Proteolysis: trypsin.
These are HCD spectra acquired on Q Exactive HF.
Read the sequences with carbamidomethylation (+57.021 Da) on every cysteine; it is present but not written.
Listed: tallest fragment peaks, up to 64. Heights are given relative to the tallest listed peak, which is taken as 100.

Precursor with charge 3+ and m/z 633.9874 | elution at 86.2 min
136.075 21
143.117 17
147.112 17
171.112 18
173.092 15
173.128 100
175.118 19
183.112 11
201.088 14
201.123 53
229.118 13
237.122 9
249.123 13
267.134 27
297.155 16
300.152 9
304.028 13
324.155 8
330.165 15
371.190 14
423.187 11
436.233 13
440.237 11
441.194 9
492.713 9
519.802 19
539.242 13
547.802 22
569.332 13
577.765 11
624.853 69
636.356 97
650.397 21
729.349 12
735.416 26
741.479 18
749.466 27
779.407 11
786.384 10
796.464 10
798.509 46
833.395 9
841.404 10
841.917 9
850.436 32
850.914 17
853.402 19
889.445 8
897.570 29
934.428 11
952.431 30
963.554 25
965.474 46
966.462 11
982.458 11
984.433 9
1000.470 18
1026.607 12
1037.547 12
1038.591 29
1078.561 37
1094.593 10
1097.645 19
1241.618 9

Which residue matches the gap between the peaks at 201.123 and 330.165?
Gap of 129.042 observed, consistent with residue mass 129.043 for glutamate (E).

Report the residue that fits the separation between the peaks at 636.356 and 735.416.
Gap 99.060: valine (V), residue mass 99.068.

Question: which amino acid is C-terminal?
Arginine (R).

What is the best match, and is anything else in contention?
TVELDTYLDDVPVQHR
Confidence: 99%

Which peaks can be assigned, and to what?
136.075 is immonium Y, 173.128 is a2, 175.118 is y1, 183.112 is b2-H2O, 201.123 is b2, 330.165 is b3, 440.237 is y3, 636.356 is y5, 729.349 is y12++, 735.416 is y6, 841.404 is y14-H2O++, 841.917 is y14-NH3++, 850.436 is y7, 965.474 is y8, 1078.561 is y9, 1241.618 is y10